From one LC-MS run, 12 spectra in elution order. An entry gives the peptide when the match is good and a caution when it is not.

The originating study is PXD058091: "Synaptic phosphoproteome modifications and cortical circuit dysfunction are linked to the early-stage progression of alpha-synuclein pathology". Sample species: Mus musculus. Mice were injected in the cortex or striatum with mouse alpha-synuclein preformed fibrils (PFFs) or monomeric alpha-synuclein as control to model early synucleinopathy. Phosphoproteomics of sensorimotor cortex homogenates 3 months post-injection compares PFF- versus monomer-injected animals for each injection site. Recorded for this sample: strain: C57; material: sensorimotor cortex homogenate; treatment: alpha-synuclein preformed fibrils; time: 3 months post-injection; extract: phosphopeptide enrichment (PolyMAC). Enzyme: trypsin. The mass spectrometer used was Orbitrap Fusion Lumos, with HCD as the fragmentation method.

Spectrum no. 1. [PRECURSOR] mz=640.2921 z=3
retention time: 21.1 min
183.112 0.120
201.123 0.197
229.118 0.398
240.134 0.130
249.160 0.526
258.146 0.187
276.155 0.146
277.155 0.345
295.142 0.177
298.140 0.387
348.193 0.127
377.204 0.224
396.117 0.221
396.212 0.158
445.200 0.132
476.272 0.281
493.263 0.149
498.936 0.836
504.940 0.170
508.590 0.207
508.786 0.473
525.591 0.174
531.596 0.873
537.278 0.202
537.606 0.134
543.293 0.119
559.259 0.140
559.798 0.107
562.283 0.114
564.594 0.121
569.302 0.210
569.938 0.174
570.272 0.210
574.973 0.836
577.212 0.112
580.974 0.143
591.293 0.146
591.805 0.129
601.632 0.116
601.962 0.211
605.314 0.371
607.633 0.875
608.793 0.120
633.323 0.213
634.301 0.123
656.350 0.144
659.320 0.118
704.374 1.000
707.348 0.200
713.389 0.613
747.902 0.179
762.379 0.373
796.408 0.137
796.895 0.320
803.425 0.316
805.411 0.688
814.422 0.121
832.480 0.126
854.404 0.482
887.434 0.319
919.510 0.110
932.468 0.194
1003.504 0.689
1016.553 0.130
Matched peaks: 276.155 y2 +EK, 377.204 y3 +T, 476.272 y4 +V, 605.314 y5 +E, 832.480 y7 +KV, 919.510 y8 +S, 1016.553 y9 +P, 508.786 y9 2+, 762.379 y13 2+, 508.590 y13 3+, 229.118 b2 +LD, 396.117 b3 +S[Phospho], 258.146 y2-H2O, 543.293 y10-H3PO4 2+, 713.389 y13-H3PO4 2+, 796.895 y14-H3PO4 2+, 854.404 y15-H3PO4 2+, 298.140 b3-H3PO4, 559.259 b10-H3PO4 2+, 608.793 b11-H3PO4 2+, 201.123 a2, 607.633 parent-H3PO4 3+
Likeliest peptide: LDS[Phospho]PSRS[Phospho]PSKVEVTEK (0.95)
Theoretical neutral mass: 1917.8486 Da
Cleavages seen: 9 of 15
Order taken from the database: L1-D2, P4-S7, K10-V11, E15-K16
Another precursor seems to contribute: YLAEVAAGDDKK (2+), giving 277.155 b2, 348.193 b3, 562.283 y5, 633.323 y6, 803.425 y8, 932.468 y9, 1003.504 y10

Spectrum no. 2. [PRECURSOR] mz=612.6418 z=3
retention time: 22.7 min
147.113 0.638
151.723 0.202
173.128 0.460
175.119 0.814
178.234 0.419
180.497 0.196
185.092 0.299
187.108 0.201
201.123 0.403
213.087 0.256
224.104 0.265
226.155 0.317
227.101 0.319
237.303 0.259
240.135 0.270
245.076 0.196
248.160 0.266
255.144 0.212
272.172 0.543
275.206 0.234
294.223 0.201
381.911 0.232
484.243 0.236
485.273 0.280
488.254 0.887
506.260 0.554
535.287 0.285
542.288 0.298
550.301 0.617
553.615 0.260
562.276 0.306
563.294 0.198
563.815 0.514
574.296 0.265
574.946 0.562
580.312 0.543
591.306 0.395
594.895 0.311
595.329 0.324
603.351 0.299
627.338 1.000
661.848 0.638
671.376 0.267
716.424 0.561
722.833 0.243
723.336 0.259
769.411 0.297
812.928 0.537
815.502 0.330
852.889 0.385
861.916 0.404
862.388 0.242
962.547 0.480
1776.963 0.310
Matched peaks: 147.113 y1 +K, 248.160 y2 +T, 603.351 y5 +LNQ, 716.424 y6 +I, 815.502 y7 +V, 962.547 y8 +M[Oxidation], 550.301 y9 2+ +H, 627.338 y11 2+ +PG, 861.916 y15 2+, 574.946 y15 3+, 201.123 b2 +IS, 661.848 y12-H3PO4 2+, 769.411 y14-H3PO4 2+, 812.928 y15-H3PO4 2+, 485.273 b5-H3PO4, 173.128 a2, 591.306 parent-CH4SO 3+
Likeliest peptide: ISSKS[Phospho]PGHM[Oxidation]VILNQTK (0.98)
Theoretical neutral mass: 1834.9012 Da
Cleavages seen: 10 of 15
Order taken from the database: S3-S5, P6-G7, L12-Q14

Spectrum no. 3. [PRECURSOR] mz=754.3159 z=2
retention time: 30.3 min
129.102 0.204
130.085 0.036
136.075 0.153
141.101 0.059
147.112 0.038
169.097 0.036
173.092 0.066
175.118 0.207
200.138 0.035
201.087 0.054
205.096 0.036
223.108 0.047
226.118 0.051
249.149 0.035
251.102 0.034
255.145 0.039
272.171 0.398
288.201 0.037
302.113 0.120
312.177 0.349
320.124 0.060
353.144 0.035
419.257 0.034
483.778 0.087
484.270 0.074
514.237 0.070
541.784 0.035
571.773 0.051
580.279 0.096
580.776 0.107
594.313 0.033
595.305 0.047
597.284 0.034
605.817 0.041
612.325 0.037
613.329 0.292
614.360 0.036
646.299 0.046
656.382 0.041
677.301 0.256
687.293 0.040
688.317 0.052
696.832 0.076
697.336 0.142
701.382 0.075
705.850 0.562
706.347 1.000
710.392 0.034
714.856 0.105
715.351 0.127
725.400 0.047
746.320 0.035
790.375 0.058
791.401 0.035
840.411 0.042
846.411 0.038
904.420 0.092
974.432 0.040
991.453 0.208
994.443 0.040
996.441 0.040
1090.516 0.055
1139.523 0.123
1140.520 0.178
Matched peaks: 175.118 y1 +R, 312.177 y2 +H, 514.237 y4 +SD, 677.301 y5 +Y, 790.375 y6 +I, 904.420 y7 +N, 991.453 y8 +S, 1090.516 y9 +V, 251.102 b2 +YS, 974.432 y8-NH3, 580.279 y10-H3PO4 2+, 320.124 b3-H3PO4, 223.108 a2, 136.075 imm(Y), 580.776 y10-H3PO4 2+ isotope
Likeliest peptide: YSS[Phospho]VSNIYSDHR (0.98)
Theoretical neutral mass: 1506.6140 Da
Cleavages seen: 9 of 11
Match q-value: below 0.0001
Order taken from the database: Y1-S2, S9-D10

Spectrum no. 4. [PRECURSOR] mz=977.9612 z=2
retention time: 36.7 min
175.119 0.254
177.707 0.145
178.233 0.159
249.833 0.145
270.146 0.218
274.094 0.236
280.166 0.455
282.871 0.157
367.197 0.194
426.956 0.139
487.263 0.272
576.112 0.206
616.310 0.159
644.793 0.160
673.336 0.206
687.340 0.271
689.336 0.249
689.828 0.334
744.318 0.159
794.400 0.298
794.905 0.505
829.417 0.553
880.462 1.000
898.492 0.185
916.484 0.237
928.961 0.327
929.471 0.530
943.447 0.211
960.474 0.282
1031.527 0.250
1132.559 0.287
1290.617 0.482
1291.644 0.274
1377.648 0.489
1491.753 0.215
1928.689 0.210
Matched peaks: 175.119 y1 +R, 487.263 y5, 616.310 y6 +E, 687.340 y7 +A, 916.484 y9 +TK, 1132.559 y11 +TD, 1290.617 y13 +GT, 1377.648 y14 +S, 689.336 y14 2+, 794.400 y16 2+ +PL, 270.146 b3-H3PO4, 367.197 b4-H3PO4, 928.961 parent-H3PO4 2+, 794.905 y16 2+ isotope, 929.471 parent-H3PO4 2+ isotope
Likeliest peptide: SLS[Phospho]PLSGTTDTKAESPAGR (0.90); alternatively S[Phospho]LSPLSGTTDTKAESPAGR (0.10)
Positional isomers that this scan does not fully resolve.
Theoretical neutral mass: 1953.9045 Da
Cleavages seen: 9 of 18
Order taken from the database: S1-S3, P4-L5, G7-T8, T9-D10, T11-K12, S15-G18

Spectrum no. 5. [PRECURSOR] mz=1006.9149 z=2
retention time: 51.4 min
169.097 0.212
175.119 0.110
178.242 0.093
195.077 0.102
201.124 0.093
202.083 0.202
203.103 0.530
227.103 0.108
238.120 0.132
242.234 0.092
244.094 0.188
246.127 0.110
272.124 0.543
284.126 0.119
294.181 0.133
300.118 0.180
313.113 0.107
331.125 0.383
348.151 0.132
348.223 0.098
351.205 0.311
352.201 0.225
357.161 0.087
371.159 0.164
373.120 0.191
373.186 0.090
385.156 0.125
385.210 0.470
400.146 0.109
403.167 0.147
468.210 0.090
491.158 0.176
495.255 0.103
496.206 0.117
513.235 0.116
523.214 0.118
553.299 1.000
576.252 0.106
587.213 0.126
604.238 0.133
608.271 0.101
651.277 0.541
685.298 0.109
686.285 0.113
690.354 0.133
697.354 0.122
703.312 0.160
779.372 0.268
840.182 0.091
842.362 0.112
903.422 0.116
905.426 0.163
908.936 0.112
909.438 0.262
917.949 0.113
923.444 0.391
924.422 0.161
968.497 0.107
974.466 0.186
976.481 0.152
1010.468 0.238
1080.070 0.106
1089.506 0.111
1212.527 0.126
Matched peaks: 203.103 y2 +PS, 651.277 y6, 202.083 b2 +SN, 331.125 b3 +E, 491.158 b4 +C[Carbamidomethyl], 604.238 b5 +L, 703.312 b6 +V, 272.124 y3-H3PO4, 385.210 y4-H3PO4, 553.299 y6-H3PO4, 697.354 y8-H3PO4, 923.444 y10-H3PO4, 1010.468 y11-H3PO4, 1212.527 y13-H3PO4, 313.113 b3-H2O, 587.213 b5-NH3, 685.298 b6-H2O, 686.285 b6-NH3, 169.097 int PA, 227.103 int PE, 244.094 int NE, 284.126 int PEG, 300.118 int DSP, 371.159 int SPEG, 385.156 int EC[Carbamidomethyl]L-H2O, 403.167 int EC[Carbamidomethyl]L, 468.210 int PEGSP
Likeliest peptide: SNEC[Carbamidomethyl]LVSDSPEGSPALS[Phospho]PS (0.99)
Theoretical neutral mass: 2011.8082 Da
Cleavages seen: 7 of 18
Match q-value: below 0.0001
Order taken from the database: S1-N2, S7-S13, P14-S17, P18-S19

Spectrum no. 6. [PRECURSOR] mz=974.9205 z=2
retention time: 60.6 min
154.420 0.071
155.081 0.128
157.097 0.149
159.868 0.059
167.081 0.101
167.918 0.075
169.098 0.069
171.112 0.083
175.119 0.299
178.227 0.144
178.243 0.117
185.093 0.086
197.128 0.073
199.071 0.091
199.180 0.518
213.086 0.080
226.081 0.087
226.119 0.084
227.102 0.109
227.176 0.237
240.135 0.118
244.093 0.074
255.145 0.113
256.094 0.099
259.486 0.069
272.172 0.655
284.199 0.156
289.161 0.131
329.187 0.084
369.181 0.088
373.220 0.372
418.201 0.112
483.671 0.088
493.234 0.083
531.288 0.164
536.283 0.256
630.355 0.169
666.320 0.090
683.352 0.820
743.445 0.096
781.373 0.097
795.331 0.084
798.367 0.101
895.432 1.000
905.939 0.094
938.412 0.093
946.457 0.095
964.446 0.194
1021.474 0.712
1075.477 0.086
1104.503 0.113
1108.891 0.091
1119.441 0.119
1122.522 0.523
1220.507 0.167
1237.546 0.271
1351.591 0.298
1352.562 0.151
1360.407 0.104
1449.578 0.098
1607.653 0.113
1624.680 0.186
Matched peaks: 175.119 y1 +R, 272.172 y2 +P, 373.220 y3 +T, 536.283 y4 +Y, 683.352 y5 +F, 895.432 y7 +PD, 1119.441 y9 +GS[Phospho], 1220.507 y10 +T, 1449.578 y12 +ND, 227.176 b2 +LL, 284.199 b3 +G, 255.145 y2-NH3, 666.320 y5-NH3, 964.446 y8-H3PO4, 1021.474 y9-H3PO4, 1122.522 y10-H3PO4, 1237.546 y11-H3PO4, 1351.591 y12-H3PO4, 1624.680 y15-H3PO4, 199.180 a2, 171.112 int LG, 185.093 int PD-CO, 213.086 int PD, 226.081 int EN-H2O, 244.093 int EN
Likeliest peptide: LLGSENDTGS[Phospho]PDFYTPR (0.99)
Theoretical neutral mass: 1947.8252 Da
Cleavages seen: 11 of 16
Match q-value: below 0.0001
Order taken from the database: S4-E5, N6-D7, G9-S10, P11-D12

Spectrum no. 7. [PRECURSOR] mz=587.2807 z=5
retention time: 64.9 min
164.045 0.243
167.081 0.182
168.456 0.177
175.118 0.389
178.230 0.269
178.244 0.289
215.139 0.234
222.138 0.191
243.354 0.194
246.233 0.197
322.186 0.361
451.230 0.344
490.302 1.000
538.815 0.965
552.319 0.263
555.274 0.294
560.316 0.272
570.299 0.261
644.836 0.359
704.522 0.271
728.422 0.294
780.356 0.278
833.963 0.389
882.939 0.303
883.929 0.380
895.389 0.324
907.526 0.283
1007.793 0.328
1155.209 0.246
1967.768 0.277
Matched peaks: 175.118 y1 +R, 322.186 y2 +F, 451.230 y3 +E, 780.356 y6 +DDV, 895.389 y7 +D, 552.319 b5, 907.526 b8 +ILE, 882.939 b15 2+, 833.963 b15-H3PO4 2+
Likeliest peptide: VARPQILEPRPQS[Phospho]PDLC[Carbamidomethyl]DDDVEFR (0.90)
Theoretical neutral mass: 2931.3586 Da
Cleavages seen: 8 of 23
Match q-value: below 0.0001
Order taken from the database: V1-Q5, I6-E8, P9-D15, L16-C17, D19-V21

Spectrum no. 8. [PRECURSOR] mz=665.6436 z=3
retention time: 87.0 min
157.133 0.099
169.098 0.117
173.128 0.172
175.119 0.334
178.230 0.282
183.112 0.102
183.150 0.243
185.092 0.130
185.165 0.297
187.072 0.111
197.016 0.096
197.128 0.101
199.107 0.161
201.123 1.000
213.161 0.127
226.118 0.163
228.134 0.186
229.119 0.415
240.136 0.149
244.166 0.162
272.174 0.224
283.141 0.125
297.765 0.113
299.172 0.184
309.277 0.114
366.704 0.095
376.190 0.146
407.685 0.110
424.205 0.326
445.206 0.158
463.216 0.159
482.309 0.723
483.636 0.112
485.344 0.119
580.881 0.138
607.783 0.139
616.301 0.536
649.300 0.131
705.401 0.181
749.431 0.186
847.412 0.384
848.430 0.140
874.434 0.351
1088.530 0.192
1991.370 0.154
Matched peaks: 175.119 y1 +R, 482.309 y4 +PPL, 649.300 y5 +S[Phospho], 847.412 y7 +PT, 424.205 y7 2+, 1088.530 y10 +GPS, 229.119 b2 +DL, 376.190 b3 +F, 463.216 b4 +S, 749.431 y7-H3PO4, 445.206 b4-H2O, 201.123 a2, 185.092 int PS, 187.072 int EG, 199.107 int PT
Likeliest peptide: DLFSLDSEGPSPTS[Phospho]PPLR (0.85)
Theoretical neutral mass: 1993.9034 Da
Cleavages seen: 8 of 17
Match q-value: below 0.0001
Order taken from the database: D1-L2, L5-E8, G9-S11, P12-T13, P15-L17

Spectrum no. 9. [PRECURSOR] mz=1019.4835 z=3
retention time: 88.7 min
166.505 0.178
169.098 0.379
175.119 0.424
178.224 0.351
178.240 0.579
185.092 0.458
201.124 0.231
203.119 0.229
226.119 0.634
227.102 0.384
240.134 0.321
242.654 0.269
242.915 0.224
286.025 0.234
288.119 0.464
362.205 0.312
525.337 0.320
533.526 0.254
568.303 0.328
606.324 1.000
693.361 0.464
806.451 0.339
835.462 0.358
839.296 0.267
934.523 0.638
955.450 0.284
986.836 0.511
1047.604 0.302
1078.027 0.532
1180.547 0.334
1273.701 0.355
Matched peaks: 362.205 y3 +SQK, 606.324 y5 +PF, 693.361 y6 +S, 806.451 y7 +L, 1047.604 y9 +KI, 1273.701 y11 +PE, 201.124 b2 +IS, 986.836 parent-H3PO4 3+, 288.119 int SEA
Likeliest peptide: ISEASWLPEEHYSSS[Phospho]PEKILSPFSQK (0.40); alternatively ISEAS[Phospho]WLPEEHYSSSPEKILSPFSQK (0.20); alternatively ISEASWLPEEHYS[Phospho]SSPEKILSPFSQK (0.10); alternatively ISEASWLPEEHY[Phospho]SSSPEKILSPFSQK (0.10)
Positional isomers that this scan does not fully resolve.

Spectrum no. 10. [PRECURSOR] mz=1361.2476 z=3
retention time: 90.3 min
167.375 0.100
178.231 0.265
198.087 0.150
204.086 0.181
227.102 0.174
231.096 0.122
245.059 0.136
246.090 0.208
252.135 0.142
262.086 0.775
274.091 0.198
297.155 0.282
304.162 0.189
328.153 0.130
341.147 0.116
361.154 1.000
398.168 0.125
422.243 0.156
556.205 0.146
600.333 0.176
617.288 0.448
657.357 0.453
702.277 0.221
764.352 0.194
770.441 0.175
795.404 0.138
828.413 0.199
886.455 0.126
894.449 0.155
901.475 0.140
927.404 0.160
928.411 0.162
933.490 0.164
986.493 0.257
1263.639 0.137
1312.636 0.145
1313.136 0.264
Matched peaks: 600.333 y5, 657.357 y6 +G, 770.441 y7 +L, 262.086 b2 +M[Oxidation]N, 361.154 b3 +V, 198.087 b2-CH4SO, 245.059 b2-NH3, 297.155 b3-CH4SO, 328.153 int PET, 341.147 int PQD, 398.168 int GPQD, 702.277 int PETMNE
Likeliest peptide: M[Oxidation]NVPETMNEVLDMS[Phospho]DDEGEDAITGDTDKYLGPQDLK (0.20); alternatively M[Oxidation]NVPETMNEVLDMSDDEGEDAITGDT[Phospho]DKYLGPQDLK (0.15); alternatively M[Oxidation]NVPETMNEVLDMSDDEGEDAIT[Phospho]GDTDKYLGPQDLK (0.15); alternatively M[Oxidation]NVPET[Phospho]MNEVLDMSDDEGEDAITGDTDKYLGPQDLK (0.10)
Positional isomers that this scan does not fully resolve.

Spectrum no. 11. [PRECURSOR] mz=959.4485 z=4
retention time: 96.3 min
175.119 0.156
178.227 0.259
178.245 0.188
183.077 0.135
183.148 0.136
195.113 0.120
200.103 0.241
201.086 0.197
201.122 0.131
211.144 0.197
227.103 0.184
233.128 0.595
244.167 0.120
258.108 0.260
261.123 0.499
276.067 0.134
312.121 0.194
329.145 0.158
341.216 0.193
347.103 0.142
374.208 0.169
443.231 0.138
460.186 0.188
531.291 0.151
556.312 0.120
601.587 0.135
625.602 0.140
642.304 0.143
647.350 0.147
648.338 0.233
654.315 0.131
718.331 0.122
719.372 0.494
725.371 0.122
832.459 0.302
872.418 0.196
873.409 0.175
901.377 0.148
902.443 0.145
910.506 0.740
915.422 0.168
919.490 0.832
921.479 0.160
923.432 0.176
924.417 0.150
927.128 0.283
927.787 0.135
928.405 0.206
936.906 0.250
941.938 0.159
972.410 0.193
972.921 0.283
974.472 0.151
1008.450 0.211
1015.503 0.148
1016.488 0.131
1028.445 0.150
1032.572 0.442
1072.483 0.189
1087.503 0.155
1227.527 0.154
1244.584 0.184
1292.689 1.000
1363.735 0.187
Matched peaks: 648.338 y5, 719.372 y6 +A, 832.459 y7 +I, 919.490 y8 +S, 1032.572 y9 +I, 1292.689 y11 +PY, 1363.735 y12 +A, 1227.527 b10, 901.377 b15 2+, 936.906 b16 2+ +A, 972.410 b17 2+ +A, 902.443 y16-NH3 2+, 923.432 b17-H3PO4 2+, 1087.503 b20-H3PO4 2+, 329.145 int AQE, 347.103 int AC[Carbamidomethyl]D, 374.208 int PYI, 460.186 int IAC[Carbamidomethyl]D
Likeliest peptide: TSDS[Phospho]KEEIKEPESFNAAAQEAEAPYISIAC[Carbamidomethyl]DLIK (0.30); alternatively TS[Phospho]DSKEEIKEPESFNAAAQEAEAPYISIAC[Carbamidomethyl]DLIK (0.30); alternatively T[Phospho]SDSKEEIKEPESFNAAAQEAEAPYISIAC[Carbamidomethyl]DLIK (0.30)
Positional isomers that this scan does not fully resolve.

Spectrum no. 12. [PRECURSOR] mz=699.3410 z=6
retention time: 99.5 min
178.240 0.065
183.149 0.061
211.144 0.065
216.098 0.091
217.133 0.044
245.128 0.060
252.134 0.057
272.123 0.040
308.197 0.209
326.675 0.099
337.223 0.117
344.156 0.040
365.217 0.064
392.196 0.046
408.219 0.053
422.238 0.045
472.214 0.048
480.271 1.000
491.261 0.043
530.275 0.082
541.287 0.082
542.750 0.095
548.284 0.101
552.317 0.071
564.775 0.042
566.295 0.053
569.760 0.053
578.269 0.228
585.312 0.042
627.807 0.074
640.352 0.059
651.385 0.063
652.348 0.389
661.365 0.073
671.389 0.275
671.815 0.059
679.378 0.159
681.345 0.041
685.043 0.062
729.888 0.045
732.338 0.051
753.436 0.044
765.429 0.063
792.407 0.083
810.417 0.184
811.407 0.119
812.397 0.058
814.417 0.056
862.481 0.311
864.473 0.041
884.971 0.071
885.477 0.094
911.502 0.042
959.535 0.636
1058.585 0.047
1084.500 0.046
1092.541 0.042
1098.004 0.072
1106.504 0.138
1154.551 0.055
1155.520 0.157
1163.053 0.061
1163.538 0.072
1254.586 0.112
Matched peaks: 408.219 y3 +FNK, 652.348 y5 +PF, 326.675 y5 2+, 765.429 y6 +L, 862.481 y7 +P, 959.535 y8 +P, 480.271 y8 2+, 884.971 y17 2+, 216.098 b2 +SQ, 344.156 b3 +Q, 472.214 b4 +Q, 1084.500 b9, 542.750 b9 2+, 1155.520 b10 +A, 578.269 b10 2+, 1254.586 b11 +V, 627.807 b11 2+, 569.760 b10-NH3 2+, 1106.504 b21-H3PO4 2+, 1163.053 b22-H3PO4 2+, 183.149 int IP-CO, 211.144 int IP, 217.133 int PF-CO, 245.128 int PF, 252.134 int PGP, 308.197 int PPL, 365.217 int IPGP, 392.196 int PFF, 422.238 int PGPLG, 552.317 int PPLPF, 885.477 y17 2+ isotope
Likeliest peptide: SQQQKPEEEAVSSSQS[Phospho]PTATEIPGPLGSGLMPPLPFFNK (0.50); alternatively SQQQKPEEEAVSS[Phospho]SQSPTATEIPGPLGSGLMPPLPFFNK (0.15); alternatively SQQQKPEEEAVSSS[Phospho]QSPTATEIPGPLGSGLMPPLPFFNK (0.15); alternatively SQQQKPEEEAVS[Phospho]SSQSPTATEIPGPLGSGLMPPLPFFNK (0.10)
Positional isomers that this scan does not fully resolve.